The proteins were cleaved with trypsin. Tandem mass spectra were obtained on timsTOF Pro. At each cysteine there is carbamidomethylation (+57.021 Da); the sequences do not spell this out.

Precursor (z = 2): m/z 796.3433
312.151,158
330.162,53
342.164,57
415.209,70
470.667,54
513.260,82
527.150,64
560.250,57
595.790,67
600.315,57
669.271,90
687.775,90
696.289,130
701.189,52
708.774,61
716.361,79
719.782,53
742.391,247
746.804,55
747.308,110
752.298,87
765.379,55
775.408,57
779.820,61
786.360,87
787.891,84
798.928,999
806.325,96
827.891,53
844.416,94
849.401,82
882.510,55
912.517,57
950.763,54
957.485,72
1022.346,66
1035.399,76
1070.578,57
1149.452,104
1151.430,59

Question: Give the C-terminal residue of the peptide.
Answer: It is lysine (K).

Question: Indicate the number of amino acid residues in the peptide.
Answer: 13 amino acid residues.

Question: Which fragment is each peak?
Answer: 415.209 is y3 +MHK, 806.325 is y6 +MEM, 1035.399 is y8 +ND, 1149.452 is y9 +N, 696.289 is y11^2+ +EL, 746.804 is y12^2+ +T, 330.162 is b3 +VTE, 786.360 is b7, 687.775 is y11-NH3^2+, 312.151 is b3-H2O

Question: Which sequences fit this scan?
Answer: VTELNNDMEMMHK (99%)

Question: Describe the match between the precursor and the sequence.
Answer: The mass error is -7.5 ppm, as the calculated m/z is 796.3493.

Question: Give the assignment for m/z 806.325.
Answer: The peak at m/z 806.325 is the ion y6, which here means the last 6 residues (MEMMHK), charge 1+.

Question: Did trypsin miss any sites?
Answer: No, none.

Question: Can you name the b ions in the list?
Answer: b3 and b7.